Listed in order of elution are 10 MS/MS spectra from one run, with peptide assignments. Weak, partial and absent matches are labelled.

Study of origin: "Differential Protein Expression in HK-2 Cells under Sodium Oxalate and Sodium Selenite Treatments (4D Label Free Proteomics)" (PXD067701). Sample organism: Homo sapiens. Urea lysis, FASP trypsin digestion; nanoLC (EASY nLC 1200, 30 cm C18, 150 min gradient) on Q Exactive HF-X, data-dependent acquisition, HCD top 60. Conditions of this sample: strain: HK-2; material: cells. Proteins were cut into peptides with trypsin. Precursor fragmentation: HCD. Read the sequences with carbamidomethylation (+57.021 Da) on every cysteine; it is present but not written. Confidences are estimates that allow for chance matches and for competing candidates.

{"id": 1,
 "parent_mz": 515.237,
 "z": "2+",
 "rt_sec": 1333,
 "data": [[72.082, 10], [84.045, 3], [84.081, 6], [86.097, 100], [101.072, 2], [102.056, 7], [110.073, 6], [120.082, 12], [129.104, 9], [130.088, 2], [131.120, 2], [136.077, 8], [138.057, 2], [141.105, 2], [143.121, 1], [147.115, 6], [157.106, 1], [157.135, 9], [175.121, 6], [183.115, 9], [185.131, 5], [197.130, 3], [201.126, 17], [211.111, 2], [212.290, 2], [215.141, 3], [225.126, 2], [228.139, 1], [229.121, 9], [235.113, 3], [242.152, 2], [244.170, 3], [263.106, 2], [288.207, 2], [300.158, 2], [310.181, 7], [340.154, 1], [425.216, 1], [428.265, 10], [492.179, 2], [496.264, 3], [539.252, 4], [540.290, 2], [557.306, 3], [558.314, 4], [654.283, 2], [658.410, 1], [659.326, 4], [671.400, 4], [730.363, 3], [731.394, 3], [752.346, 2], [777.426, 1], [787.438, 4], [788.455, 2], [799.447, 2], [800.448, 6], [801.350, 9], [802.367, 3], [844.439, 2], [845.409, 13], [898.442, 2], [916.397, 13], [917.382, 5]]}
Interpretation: IDFDNDYK (prob. 0.80)
Annotation: imm L/I at 86.097; a2 at 201.126; imm F at 120.082; y6 at 801.350; y1-H2O at 129.104; b2 at 229.121; imm Y at 136.077; y2 at 310.181; y1 at 147.115; imm K-NH3 at 84.081; y4 at 539.252; y5 at 654.283; y1-NH3 at 130.088; b2-H2O at 211.111; internal DFDN at 492.179; internal DF at 263.106

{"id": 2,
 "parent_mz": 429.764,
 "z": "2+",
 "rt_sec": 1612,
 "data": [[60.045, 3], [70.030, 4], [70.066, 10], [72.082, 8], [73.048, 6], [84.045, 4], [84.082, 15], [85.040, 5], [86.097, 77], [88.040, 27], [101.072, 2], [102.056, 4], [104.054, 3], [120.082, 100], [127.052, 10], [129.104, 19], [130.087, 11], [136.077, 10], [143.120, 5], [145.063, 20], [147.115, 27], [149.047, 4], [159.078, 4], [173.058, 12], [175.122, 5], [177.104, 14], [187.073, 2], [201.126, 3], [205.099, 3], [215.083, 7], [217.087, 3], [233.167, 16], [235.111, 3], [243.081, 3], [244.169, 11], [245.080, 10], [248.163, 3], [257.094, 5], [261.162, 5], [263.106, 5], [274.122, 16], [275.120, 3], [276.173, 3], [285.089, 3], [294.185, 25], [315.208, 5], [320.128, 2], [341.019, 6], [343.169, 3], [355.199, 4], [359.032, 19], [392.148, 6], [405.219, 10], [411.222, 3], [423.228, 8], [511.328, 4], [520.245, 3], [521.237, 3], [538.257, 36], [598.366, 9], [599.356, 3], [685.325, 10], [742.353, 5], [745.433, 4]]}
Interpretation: IFSPVAPK (prob. 0.80)
Annotation: imm F at 120.082; imm L/I at 86.097; y1 at 147.115; y1-H2O at 129.104; a2 at 233.167; imm K-NH3 at 84.082; y1-NH3 at 130.087; y2 at 244.169; imm P at 70.066; y6 at 598.366; imm V at 72.082; b2 at 261.162; y3 at 315.208; y7 at 745.433; internal SPVA at 355.199; y5 at 511.328; internal FS at 235.111; imm S at 60.045

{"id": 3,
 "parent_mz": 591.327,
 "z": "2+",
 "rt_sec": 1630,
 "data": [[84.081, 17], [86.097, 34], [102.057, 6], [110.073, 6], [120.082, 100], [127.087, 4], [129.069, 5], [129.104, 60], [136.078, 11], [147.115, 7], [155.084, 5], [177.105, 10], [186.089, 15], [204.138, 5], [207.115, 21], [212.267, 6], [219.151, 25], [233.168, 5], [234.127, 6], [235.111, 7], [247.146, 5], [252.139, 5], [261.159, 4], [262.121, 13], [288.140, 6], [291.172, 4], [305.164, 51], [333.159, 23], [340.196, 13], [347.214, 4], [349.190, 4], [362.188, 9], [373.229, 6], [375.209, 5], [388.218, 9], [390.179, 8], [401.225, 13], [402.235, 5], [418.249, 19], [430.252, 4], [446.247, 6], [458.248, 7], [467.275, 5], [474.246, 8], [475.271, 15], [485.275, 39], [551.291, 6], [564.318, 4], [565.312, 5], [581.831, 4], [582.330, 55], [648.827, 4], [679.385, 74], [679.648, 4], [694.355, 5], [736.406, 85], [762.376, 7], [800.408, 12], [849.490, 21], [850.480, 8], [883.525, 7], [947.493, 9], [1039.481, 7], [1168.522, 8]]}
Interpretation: AGGFLGPPPPSGK (prob. 0.99)
From protein: Calcium load-activated calcium channel (TMCO1, Q9UM00) | Cleavage: one end was not made by the enzyme
Annotation: imm F at 120.082; y8 at 736.406; y7 at 679.385; y1-H2O at 129.104; y6 at 582.330; a4 at 305.164; y5 at 485.275; imm L/I at 86.097; b4 at 333.159; y9 at 849.490; a5 at 418.249; imm K-NH3 at 84.081; b3 at 186.089; internal GGF at 262.121; y7(2+) at 340.196; y4 at 388.218; y1 at 147.115; b5 at 446.247; internal GP at 155.084; internal GGFL at 375.209; internal GPP at 252.139; y2 at 204.138; b2 at 129.069; y6-H2O at 564.318; y3 at 291.172; internal GP-CO at 127.087; internal GPPP at 349.190

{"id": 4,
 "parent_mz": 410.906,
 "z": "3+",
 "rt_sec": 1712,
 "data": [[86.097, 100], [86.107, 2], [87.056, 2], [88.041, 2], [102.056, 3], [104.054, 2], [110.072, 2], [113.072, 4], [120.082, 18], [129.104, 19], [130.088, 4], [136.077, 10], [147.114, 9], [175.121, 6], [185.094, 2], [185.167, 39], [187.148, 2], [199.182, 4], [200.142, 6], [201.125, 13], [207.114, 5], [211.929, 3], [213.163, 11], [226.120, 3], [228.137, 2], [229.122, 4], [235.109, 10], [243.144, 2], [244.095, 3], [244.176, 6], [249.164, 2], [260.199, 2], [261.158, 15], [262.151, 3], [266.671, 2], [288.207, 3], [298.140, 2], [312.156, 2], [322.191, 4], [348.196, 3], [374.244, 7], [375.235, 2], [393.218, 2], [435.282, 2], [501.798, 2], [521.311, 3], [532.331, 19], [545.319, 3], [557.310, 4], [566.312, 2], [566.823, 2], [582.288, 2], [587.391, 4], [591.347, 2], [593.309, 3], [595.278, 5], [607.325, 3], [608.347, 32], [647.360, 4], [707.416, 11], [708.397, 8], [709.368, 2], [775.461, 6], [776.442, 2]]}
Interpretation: VENIKDPLFR (prob. 0.95)
From protein: Cytoplasmic dynein 1 heavy chain 1 (DYNC1H1, Q14204) | Cleavage: one end was not made by the enzyme
Annotation: imm L/I at 86.097; y4 at 532.331; imm F at 120.082; a2 at 201.125; y1 at 175.121; y6 at 775.461; b2 at 229.122; y5 at 647.360; y9-H2O(2+) at 557.310; y2 at 322.191; imm E at 102.056; y9(2+) at 566.312; imm D at 88.041; y8(2+) at 501.798; y4(2+) at 266.671; y3 at 435.282; imm N at 87.056

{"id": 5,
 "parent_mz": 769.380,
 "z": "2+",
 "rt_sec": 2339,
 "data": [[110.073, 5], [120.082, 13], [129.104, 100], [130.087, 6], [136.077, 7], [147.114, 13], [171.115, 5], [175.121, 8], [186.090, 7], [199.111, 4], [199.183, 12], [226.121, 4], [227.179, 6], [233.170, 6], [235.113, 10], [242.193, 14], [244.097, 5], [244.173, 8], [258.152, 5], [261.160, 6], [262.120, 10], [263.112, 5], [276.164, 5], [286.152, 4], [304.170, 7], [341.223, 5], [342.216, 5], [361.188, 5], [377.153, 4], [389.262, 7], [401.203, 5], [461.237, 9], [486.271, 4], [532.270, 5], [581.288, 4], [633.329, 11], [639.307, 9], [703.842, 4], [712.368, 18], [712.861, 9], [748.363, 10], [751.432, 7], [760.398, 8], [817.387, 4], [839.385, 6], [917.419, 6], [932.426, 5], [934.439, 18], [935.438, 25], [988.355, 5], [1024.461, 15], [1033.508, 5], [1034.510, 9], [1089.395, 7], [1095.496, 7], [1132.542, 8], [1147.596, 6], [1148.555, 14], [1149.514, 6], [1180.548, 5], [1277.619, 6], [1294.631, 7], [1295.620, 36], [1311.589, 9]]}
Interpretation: ILDTAGQEEFGAMR (prob. 0.85)
Cleavage: one end was not made by the enzyme
Annotation: y9 at 1024.461; imm F at 120.082; a2 at 199.183; y12 at 1311.589; y1 at 175.121; y10 at 1095.496; y7 at 839.385; b2 at 227.179; y5 at 581.288; y13-H2O(2+) at 703.842

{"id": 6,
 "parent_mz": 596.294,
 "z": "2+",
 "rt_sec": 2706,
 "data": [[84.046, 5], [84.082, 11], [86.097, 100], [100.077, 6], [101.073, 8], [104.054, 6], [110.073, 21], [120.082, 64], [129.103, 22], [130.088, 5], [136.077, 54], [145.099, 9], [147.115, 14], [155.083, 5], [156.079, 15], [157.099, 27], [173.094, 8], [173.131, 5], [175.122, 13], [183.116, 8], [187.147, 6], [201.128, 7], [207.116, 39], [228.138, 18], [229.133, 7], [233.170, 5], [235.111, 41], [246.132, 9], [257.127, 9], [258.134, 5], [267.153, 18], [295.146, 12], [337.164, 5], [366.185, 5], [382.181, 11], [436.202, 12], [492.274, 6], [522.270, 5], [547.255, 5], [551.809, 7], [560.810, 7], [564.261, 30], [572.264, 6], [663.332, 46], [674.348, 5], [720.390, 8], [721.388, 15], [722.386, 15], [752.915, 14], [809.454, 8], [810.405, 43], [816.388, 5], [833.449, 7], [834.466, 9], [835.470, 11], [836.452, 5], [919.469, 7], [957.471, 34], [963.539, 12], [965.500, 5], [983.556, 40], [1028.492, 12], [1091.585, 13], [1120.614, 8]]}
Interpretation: YAFFVQTCR (prob. 0.99)
Cleavage: one end was not made by the enzyme
Annotation: imm F at 120.082; imm Y at 136.077; y5 at 663.332; y6 at 810.405; b2 at 235.111; a2 at 207.116; y7 at 957.471; y4 at 564.261; y1 at 175.122; y3 at 436.202; b3 at 382.181; imm Q at 101.073; internal AFF at 366.185; imm Q-NH3 at 84.046

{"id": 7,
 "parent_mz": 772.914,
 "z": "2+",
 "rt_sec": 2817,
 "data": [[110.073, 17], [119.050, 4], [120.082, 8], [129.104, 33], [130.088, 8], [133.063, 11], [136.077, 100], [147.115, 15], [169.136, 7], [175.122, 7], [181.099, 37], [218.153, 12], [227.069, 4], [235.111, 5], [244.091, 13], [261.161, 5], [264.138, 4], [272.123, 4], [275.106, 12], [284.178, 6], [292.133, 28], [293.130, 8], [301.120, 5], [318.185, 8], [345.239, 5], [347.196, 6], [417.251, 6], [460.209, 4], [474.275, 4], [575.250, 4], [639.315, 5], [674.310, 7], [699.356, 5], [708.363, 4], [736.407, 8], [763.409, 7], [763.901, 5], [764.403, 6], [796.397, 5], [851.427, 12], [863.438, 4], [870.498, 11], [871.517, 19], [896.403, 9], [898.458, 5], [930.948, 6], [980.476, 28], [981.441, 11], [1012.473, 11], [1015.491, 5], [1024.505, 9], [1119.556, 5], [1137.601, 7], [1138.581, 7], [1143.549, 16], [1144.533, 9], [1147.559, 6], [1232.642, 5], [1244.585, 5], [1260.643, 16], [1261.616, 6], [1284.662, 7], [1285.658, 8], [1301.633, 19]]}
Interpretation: KDTDDVPMILVGNK (prob. 0.90)
Cleavage: one end was not made by the enzyme
Annotation: y1-H2O at 129.104; y8 at 871.517; y1 at 147.115; y3 at 318.185; b12 M+1 at 1285.658; y1-NH3 at 130.088; b6 at 674.310; b12 at 1284.662; precursor-NH3(2+) at 764.403; y4 at 417.251; precursor-H2O(2+) at 763.901; y2 at 261.161; b9 at 1015.491; b4 at 460.209

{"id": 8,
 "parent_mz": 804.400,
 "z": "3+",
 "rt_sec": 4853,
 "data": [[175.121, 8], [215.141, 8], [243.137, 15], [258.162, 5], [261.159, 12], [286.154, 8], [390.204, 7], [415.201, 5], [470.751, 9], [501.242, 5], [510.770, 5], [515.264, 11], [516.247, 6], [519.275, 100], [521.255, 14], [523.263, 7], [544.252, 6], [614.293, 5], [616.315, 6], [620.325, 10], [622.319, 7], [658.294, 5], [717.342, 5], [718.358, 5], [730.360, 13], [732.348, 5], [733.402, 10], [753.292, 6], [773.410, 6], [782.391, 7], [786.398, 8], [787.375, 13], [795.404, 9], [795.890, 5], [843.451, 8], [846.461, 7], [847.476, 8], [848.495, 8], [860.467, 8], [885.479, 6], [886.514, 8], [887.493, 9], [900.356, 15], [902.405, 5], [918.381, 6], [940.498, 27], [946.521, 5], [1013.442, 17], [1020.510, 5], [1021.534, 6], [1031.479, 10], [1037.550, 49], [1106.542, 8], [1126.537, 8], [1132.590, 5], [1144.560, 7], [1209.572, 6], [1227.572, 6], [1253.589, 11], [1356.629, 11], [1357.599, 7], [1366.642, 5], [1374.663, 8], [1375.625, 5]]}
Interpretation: EPEDHYFLLTEPPLNTPENR (prob. 0.90)
From protein: Actin-related protein 3 (ACTR3, P61158) | Cleavage: one end was not made by the enzyme
Annotation: y9(2+) at 519.275; y9 at 1037.550; y8 at 940.498; b8-H2O at 1013.442; b7-H2O at 900.356; y6 at 730.360; b11-H2O at 1356.629; y4 at 515.264; y8(2+) at 470.751; b9-H2O at 1126.537; internal LT at 215.141; y7 at 843.451; y1 at 175.121; b9 at 1144.560; b6-H2O at 753.292; b7 at 918.381; y5 at 616.315; b10-H2O at 1227.572; y9-NH3(2+) at 510.770; b10-H2O(2+) at 614.293; y9-NH3 at 1020.510

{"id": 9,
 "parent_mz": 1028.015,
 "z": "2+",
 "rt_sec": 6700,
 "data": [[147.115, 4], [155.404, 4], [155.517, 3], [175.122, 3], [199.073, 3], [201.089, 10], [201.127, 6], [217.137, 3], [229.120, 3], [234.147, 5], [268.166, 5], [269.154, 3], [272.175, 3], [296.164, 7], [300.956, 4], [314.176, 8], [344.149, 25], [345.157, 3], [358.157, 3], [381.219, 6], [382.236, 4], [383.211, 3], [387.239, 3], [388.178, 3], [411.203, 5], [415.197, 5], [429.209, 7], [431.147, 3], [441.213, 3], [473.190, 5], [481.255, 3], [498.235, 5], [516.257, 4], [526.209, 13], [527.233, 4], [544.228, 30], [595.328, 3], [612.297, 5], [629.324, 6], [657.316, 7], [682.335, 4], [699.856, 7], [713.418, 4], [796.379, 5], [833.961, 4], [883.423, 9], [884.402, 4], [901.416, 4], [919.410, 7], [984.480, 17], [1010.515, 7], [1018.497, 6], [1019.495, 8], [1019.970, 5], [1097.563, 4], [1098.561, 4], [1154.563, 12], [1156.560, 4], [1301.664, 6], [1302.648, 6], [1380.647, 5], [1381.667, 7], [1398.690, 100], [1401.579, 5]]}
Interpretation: EAIDDIPFGITSNSDVFSK (prob. 0.99)
From protein: Protein disulfide-isomerase (P4HB, P07237) | Cleavage: one end was not made by the enzyme
Annotation: y13 at 1398.690; b5 at 544.228; internal IDD at 344.149; y9 at 984.480; b5-H2O at 526.209; y11 at 1154.563; b2 at 201.089; y8 at 883.423; precursor-NH3(2+) at 1019.495; b3 at 314.176; b3-H2O at 296.164; y13(2+) at 699.856; b6 at 657.316; y13-NH3 at 1381.667; b4 at 429.209; internal ID-CO at 201.127; y12 at 1301.664; a6 at 629.324; y3 at 381.219; y7 at 796.379; y2 at 234.147; y10 M+1 at 1098.561; y10 at 1097.563; b8 at 901.416; y6 at 682.335; y1 at 147.115; internal ID at 229.120

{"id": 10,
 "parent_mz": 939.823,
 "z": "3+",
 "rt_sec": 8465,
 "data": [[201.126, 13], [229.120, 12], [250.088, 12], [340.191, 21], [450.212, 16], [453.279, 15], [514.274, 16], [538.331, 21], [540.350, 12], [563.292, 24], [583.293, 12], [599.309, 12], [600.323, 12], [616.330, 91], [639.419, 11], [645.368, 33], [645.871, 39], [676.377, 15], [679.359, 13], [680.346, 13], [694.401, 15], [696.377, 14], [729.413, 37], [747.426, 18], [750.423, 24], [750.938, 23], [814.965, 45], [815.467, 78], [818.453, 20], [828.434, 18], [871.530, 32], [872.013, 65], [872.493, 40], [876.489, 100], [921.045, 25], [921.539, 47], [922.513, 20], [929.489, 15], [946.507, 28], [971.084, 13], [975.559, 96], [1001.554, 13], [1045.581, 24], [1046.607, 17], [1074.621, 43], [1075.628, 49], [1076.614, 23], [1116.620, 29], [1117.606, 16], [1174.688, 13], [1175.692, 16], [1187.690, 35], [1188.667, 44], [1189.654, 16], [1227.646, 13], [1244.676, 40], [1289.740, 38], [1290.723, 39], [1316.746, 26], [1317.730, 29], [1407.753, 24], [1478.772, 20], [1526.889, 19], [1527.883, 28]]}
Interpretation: DLNK(+43.01)SINPDEAVAYGAAVQAAILMGDK (prob. 0.40)
Annotation: y13 at 1244.676; y7-H2O at 729.413; y11 at 1116.620; y9 at 946.507; y10 at 1045.581; y5 at 563.292; y14 at 1407.753; y15 at 1478.772; y8 at 818.453; b7 at 828.434; y7 at 747.426; y4 at 450.212; b4 at 514.274; y9-NH3 at 929.489; y6 at 676.377; b6-H2O at 696.377; a2 at 201.126; y13-NH3 at 1227.646; b5-H2O at 583.293; b2 at 229.120